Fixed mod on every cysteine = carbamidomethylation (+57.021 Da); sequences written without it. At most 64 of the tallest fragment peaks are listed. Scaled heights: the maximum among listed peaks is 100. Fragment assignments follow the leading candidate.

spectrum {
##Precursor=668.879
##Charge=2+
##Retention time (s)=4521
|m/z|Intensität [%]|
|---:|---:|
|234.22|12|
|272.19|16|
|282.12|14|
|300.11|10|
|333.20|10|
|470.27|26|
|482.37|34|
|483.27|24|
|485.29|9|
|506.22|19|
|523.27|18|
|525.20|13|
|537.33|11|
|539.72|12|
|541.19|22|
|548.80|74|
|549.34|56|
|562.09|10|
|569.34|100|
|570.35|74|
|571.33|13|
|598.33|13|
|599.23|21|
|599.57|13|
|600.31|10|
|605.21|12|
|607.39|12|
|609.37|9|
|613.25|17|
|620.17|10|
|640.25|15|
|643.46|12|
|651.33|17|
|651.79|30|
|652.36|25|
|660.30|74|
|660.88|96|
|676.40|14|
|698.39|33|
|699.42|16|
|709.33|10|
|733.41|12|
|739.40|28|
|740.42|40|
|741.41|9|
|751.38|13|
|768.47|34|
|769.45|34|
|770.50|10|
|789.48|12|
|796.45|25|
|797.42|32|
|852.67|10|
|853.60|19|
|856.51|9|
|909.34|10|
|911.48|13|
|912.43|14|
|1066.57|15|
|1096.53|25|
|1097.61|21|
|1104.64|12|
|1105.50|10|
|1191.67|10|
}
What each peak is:
482.37,y4
569.34,y5
739.40,y7
852.67,y8
300.11,b3
485.29,b5
598.33,b6
768.47,b8
282.12,b3-H2O
652.36,b7-NH3
751.38,b8-NH3
272.19,y2 or a3
651.33,b7-H2O or y6-NH3
660.30,precursor-H2O++
Top candidate: LADGQLAVSPLPR [99%]
Modified residues: none | Formula: C59H101N17O18 | Calculated monoisotopic mass: 1335.7510 Da | Cleavages seen: 5 of 12 | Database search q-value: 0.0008 | From protein: Nucleoporin Nup133/Nup155-like C-terminal domain-containing protein (AB1Y20_013776, A0AB34IGI5) | Position in protein: 202-214 | Order not shown by the fragments: L1-D3, G4-Q5, A7-V8, P10-R13

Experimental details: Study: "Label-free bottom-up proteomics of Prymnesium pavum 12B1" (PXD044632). The sample analysed here came from Prymnesium parvum. Sample details: strain: 12B1; material: lyophilized cell pellet; extract: tryptic peptides (urea/SDS lysate). Digestion: trypsin. Instrument: Orbitrap Fusion (fragmentation by CID). Fragment masses are of low resolution, good to about 0.5 m/z.